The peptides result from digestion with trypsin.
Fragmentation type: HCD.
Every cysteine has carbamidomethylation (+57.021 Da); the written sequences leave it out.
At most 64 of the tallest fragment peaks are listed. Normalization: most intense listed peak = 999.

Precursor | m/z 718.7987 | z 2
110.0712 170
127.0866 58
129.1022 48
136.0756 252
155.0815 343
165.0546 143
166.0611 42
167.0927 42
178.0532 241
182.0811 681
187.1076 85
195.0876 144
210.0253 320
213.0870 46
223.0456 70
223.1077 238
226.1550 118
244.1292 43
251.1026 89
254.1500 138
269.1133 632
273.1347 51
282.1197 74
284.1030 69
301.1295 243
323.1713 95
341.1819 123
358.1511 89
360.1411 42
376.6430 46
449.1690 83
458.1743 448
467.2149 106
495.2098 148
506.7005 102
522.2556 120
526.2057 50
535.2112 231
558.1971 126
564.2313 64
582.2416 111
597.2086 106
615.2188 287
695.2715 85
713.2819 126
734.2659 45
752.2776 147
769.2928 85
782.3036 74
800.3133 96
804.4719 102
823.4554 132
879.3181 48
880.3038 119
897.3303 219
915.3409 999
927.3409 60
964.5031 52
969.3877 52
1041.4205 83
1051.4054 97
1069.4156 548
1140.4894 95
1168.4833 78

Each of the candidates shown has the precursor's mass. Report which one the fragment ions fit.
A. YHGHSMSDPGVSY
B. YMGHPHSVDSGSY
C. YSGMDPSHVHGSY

The peptide is YHGHSMSDPGVSY (A).

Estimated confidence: very high, 99%
Fragment assignments: b8 915.3409 | y1 182.0811 | y2 269.1133 | b10 1069.4156 | b8(2+) 458.1743 | int. PG 155.0815 | Y immonium 136.0756 | b2 301.1295 | b10(2+) 535.2112 | b8-H2O 897.3303 | H immonium 110.0712 | b4 495.2098 | int. HG 195.0876 | int. PGV 254.1500 | b6 713.2819 | int. PGVS 341.1819 | y5 522.2556 | b5 582.2416 | a4 467.2149 | b9(2+) 506.7005 | b10-H2O 1051.4054 | b7 800.3133 | a11 1140.4894 | b3 358.1511 | y2-H2O 251.1026 | b6-H2O 695.2715 | int. VS 187.1076 | a10 1041.4205 | b8-H2O(2+) 449.1690 | b11 1168.4833 | int. GHS 282.1197 | b7-H2O 782.3036 | b5-H2O 564.2313 | int. PG-CO 127.0866 | a2 273.1347 | b10-H2O(2+) 526.2057 | int. DP 213.0870 | int. GVS 244.1292 | int. HG-CO 167.0927